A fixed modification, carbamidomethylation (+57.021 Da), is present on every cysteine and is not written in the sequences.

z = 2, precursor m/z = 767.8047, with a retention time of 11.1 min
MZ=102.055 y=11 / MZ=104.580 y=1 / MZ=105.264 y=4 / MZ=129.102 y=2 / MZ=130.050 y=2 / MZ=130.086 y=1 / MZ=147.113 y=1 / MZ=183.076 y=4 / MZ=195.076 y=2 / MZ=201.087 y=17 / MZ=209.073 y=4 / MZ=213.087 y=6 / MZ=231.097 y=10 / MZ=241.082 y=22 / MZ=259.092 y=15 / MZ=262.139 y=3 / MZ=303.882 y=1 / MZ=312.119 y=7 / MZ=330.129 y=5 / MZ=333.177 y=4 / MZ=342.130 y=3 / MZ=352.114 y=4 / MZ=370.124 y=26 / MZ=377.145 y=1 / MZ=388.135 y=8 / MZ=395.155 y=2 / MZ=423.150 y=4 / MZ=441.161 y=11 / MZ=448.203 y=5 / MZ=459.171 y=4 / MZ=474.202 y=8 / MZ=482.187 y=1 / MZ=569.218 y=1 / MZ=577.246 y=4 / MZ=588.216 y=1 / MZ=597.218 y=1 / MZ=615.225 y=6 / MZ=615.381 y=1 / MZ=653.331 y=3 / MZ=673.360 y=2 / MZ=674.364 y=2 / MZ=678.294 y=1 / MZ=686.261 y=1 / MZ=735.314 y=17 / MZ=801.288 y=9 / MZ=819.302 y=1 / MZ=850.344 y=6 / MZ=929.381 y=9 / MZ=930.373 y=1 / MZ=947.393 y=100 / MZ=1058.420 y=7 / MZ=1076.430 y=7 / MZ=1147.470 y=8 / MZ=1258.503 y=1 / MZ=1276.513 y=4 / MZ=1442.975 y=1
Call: EEQ[+0.9840]AEPDGTEDADK
Confidence: 99%
Modifications: deamidation on Q3 | Elemental formula: C60H91N15O32 | Monoisotopic mass: 1533.5955 Da | Mass error: -0.4 ppm | Species: Homo sapiens | Measured neutral mass: 1533.595 Da | Order not shown by the fragments: none
Annotation:
ion	m/z
y1	147.113
y2	262.139
y3	333.177
y4	448.203
y5	577.246
y6	678.294
y7	735.314
y8	850.344
y9	947.393
y9++	474.202
y10	1076.430
y11	1147.470
y12	1276.513
b2	259.092
b3	388.135
b4	459.171
b5	588.216
y1-H2O	129.102
y1-NH3	130.086
y9-H2O	929.381
y9-NH3	930.373
y10-H2O	1058.420
y12-H2O	1258.503
b2-H2O	241.082
b3-H2O	370.124
b4-H2O	441.161
a1	102.055
a2	231.097
int. Q[+0.9840]A	201.087
int. PD	213.087
int. EQ[+0.9840]A-H2O	312.119
int. EQ[+0.9840]A	330.129
int. EPD	342.130
int. PDGTED	615.225

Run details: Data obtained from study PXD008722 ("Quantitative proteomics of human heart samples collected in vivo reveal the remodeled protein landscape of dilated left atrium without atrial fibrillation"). The sample originates from Homo sapiens. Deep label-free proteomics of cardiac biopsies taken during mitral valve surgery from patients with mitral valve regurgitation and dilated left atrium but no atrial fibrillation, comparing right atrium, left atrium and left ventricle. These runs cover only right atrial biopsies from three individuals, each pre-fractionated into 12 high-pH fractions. The proteins underwent trypsin digestion. The peptide ions were fragmented by HCD; the mass spectrometer was Q Exactive.